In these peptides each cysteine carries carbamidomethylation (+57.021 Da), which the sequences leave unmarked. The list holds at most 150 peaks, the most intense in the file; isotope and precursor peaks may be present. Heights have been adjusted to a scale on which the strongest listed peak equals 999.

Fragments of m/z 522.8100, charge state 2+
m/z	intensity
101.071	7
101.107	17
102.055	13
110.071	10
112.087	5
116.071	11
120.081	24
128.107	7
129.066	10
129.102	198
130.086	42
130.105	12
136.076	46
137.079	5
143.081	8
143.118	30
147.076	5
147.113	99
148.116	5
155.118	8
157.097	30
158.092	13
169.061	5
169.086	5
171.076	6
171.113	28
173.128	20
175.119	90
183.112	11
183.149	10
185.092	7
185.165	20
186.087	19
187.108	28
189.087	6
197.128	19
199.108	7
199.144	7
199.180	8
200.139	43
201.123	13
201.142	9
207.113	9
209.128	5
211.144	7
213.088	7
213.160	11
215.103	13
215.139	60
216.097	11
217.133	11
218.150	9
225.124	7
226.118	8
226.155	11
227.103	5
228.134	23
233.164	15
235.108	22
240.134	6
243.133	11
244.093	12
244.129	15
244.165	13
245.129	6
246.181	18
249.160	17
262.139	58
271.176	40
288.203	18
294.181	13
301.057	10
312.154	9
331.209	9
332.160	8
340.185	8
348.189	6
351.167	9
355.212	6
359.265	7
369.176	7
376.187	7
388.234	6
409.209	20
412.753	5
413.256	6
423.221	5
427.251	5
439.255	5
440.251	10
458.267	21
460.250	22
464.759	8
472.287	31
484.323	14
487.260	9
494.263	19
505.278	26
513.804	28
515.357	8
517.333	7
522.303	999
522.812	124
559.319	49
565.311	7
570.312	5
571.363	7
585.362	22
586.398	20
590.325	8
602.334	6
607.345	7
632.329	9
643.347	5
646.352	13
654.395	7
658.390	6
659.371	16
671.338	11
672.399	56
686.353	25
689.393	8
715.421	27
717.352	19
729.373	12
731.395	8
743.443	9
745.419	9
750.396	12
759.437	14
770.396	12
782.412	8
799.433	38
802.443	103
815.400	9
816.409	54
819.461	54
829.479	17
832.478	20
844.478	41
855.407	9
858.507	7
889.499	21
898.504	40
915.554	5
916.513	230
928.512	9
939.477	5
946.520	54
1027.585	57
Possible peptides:
* KPFSPELVK - 0.99
Mods: none
Elemental formula: C50H81N11O13
Calculated mass: 1043.6015 Da
Error: +3.7 ppm
Explained intensity: 25%
Bonds covered: 7 of 8
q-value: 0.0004
Residues the ladder does not order: P5-E6
Explained peaks: a1 (101.11) | E immonium (102.06) | F immonium (120.08) | y1-H2O (129.10) | y1-NH3 (130.09) | y1-H2O 13C (130.11) | y1 (147.11) | y1 13C (148.12) | b2-NH3 (209.13) | b2 (226.16) | y2 (246.18) | internal PFS (332.16) | internal PEL (340.19) | b3-H2O (355.21) | y3 (359.27) | internal PELV (439.26) | b4 (460.25) | precursor-H2O^2+ (513.80) | y5 (585.36) | internal PFSPEL (671.34) | y6 (672.40) | b6 (686.35) | b7-NH3 (782.41) | b7 (799.43) | y7 (819.46) | b8 (898.50) | y8 (916.51)

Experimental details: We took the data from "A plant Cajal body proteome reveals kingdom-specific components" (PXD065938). The sample was prepared from Nicotiana benthamiana. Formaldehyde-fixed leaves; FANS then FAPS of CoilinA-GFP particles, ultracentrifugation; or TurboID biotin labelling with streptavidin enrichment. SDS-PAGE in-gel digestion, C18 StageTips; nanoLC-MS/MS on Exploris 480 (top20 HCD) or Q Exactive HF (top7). Proteins were digested with trypsin. Processing: isotope clusters collapsed and converted to charge 1; other peaks left as measured.